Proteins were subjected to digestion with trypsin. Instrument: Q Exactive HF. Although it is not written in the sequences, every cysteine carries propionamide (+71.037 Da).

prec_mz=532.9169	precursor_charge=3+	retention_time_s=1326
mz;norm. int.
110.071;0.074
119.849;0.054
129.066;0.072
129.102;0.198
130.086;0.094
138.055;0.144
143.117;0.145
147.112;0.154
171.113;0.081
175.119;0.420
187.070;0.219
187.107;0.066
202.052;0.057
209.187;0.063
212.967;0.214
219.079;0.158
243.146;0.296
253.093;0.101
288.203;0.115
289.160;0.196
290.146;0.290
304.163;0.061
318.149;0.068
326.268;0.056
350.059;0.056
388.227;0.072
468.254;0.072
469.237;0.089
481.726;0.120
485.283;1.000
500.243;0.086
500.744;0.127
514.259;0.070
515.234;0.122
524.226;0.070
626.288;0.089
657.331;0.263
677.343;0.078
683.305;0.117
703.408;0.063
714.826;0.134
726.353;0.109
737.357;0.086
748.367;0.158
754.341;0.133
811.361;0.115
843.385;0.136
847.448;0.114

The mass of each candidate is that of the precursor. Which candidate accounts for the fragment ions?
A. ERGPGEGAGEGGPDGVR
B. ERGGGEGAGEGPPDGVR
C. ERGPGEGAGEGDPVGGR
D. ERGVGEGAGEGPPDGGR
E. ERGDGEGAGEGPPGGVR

C
For the b and y ions, the match counts are 7 for A, 1 for B, 11 for C, 3 for D and 4 for E.

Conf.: confident, 99%
Assignments:
y1	175.12
y3	289.16
y4	388.23
y5	485.28
y5++	243.15
y7	657.33
y9	843.39
b6	626.29
b7	683.31
b8	754.34
b9	811.36
y5-NH3	468.25
a8	726.35
GA internal	129.07
GE internal	187.07